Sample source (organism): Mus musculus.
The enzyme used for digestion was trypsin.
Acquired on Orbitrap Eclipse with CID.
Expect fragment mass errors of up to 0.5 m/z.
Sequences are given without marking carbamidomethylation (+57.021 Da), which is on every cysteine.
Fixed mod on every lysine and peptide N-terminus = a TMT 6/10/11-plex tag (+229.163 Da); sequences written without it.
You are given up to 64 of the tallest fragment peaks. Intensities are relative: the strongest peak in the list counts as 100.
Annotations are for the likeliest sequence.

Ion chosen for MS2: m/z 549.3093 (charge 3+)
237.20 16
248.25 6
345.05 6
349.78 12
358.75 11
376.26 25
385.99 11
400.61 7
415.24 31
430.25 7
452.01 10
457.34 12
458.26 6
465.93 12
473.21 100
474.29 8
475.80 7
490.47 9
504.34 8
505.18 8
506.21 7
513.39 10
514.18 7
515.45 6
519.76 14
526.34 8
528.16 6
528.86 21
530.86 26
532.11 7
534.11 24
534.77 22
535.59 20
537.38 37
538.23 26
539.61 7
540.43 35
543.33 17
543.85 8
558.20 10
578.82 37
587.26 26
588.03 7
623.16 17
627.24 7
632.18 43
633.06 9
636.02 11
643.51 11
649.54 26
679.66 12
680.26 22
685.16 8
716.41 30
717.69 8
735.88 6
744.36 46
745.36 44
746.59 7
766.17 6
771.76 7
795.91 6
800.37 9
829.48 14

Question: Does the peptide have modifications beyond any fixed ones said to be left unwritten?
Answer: No, none.

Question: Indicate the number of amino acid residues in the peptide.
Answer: Peptide length = 11 residues.

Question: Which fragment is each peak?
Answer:
- y2 or b7^2+, 473.21
- b6^2+, 415.24
- b5, 716.41
- y3 or b9^2+, 587.26
- y1, 376.26
- parent-18^3+, 543.33
- y2^2+, 237.20
- b6, 829.48
- b5-18^2+, 349.78
- y6^2+, 465.93
- b5^2+, 358.75
- b10^2+, 636.02
- y5-17, 800.37
- b2, 430.25

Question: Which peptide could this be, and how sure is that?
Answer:
1) SLQSALDDNPK, 99%

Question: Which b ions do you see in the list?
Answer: b2, b5, b6 and b10.